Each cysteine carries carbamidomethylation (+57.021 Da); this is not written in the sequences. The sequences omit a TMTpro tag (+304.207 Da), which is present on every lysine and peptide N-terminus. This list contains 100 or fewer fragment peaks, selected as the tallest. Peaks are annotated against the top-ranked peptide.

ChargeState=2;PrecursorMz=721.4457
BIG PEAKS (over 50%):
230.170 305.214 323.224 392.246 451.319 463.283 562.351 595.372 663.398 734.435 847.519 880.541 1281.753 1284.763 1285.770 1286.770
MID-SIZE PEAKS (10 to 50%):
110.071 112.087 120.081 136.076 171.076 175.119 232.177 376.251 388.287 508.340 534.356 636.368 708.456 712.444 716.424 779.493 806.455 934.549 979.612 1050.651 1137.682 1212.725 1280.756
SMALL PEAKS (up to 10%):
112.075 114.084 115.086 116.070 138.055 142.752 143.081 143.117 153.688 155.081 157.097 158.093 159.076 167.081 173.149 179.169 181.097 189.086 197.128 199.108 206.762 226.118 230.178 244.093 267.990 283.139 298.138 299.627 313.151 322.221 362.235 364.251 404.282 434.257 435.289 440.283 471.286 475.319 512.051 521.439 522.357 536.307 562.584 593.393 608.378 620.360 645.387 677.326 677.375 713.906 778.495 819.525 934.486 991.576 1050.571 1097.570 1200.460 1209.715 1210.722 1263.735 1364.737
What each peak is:
451.319	y1 +K
508.340	y2 +G
595.372	y3 +S
708.456	y4 +I
779.493	y5 +A
1050.651	y8 +LAS
392.246	b1 +S
663.398	b4 +LAS
734.435	b5 +A
847.519	b6 +I
934.549	b7 +S
991.576	b8 +G
645.387	b4-H2O
716.424	b5-H2O
364.251	a1
819.525	a6
712.444	p-H2O 2+
305.214	tag ion
Top hit: SLASAISGK
Confidence: likely, 80%
Other candidates: SALSAISGK (long shot, 20%)
Two adjacent residues could be the other way round.

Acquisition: Sample from Homo sapiens. Peptides were generated by digestion with trypsin. Fragmentation was carried out by HCD, with Orbitrap Exploris 480 as the instrument.